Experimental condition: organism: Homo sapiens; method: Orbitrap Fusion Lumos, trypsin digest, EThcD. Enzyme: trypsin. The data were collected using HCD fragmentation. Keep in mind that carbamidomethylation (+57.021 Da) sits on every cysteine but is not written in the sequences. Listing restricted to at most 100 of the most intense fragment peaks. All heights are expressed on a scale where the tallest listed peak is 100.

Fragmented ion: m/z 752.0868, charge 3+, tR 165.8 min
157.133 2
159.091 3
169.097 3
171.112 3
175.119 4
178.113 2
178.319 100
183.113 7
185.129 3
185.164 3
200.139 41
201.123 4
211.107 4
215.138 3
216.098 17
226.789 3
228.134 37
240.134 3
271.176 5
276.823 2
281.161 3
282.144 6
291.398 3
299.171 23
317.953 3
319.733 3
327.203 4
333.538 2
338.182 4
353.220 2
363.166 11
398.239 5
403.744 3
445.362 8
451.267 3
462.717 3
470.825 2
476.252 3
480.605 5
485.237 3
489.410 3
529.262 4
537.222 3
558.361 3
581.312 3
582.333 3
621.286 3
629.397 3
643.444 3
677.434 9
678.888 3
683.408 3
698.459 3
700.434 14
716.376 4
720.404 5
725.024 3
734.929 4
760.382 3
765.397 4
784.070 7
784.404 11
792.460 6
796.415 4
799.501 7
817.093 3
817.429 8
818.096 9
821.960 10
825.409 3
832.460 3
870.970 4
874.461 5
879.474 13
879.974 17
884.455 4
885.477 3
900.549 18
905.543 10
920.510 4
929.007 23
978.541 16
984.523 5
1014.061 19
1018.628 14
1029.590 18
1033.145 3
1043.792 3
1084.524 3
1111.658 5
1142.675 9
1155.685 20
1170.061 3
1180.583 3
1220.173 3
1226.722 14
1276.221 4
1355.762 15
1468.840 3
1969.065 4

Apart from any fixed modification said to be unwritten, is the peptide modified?
The answer is no.

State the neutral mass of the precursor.
Evaluating 3 × (m/z − 1.00728) gives 2253.239 Da.

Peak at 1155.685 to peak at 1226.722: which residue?
The separation is 71.037, consistent with alanine (A) at residue mass 71.037.

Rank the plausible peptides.
NLAVVDSSIEAHLLDLLIYR
Reliability: high, 99%

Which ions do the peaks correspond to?
157.133 [internal LA-CO], 171.112 [internal AV], 175.119 [y1], 183.113 [internal SI-H2O], 185.129 [internal LA], 200.139 [a2], 201.123 [internal SI], 211.107 [b2-NH3], 228.134 [b2], 271.176 [a3], 281.161 [b3-H2O], 282.144 [b3-NH3], 299.171 [b3], 338.182 [y2], 398.239 [b4], 451.267 [y3], 677.434 [y5], 734.929 [y12(2+)], 792.460 [y6], 821.960 [y14(2+)], 879.474 [y15(2+)], 879.974 [y15(2+) iso1], 905.543 [y7], 929.007 [y16(2+)], 978.541 [y17(2+)], 1014.061 [y18(2+)], 1018.628 [y8], 1155.685 [y9], 1226.722 [y10], 1355.762 [y11], 1468.840 [y12]
Looks chimeric with: TNFLETVAAALNLK [z=2] - 216.098 [b2], 363.166 [b3], 476.252 [b4], 558.361 [y5], 629.397 [y6], 700.434 [y7], 799.501 [y8], 900.549 [y9], 1029.590 [y10], 1142.675 [y11]